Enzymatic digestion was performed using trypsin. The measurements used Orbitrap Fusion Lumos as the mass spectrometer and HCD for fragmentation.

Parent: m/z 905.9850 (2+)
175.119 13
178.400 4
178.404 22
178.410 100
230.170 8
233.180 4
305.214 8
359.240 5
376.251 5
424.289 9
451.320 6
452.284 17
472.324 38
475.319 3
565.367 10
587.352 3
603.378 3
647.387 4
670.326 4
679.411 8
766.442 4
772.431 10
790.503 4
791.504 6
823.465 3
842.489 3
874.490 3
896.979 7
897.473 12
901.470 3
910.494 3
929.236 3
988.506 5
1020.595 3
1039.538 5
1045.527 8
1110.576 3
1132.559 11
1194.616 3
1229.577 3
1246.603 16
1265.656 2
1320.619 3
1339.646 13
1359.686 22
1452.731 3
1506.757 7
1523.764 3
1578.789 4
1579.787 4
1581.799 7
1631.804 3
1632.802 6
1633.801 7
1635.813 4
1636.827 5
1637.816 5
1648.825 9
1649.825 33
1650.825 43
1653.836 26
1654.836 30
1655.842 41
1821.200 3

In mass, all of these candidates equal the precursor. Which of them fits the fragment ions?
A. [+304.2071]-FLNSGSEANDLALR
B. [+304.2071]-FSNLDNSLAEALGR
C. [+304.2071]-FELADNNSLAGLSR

A - [+304.2071]-FLNSGSEANDLALR. Matched b and y ions by option: 22 for A, 6 for B and 4 for C.

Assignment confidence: 0.99
Annotation:
175.119: y1
305.214: cleaved tag
359.240: y3
424.289: a1
452.284: b1
472.324: y4
565.367: b2
587.352: y5
679.411: b3
766.442: b4
772.431: y7
823.465: b5
896.979: precursor-H2O++
897.473: precursor-NH3++
901.470: y8
910.494: b6
988.506: y9
1039.538: b7
1045.527: y10
1110.576: b8
1132.559: y11
1229.577: y12-NH3
1246.603: y12
1339.646: b10
1359.686: y13
1452.731: b11
1523.764: b12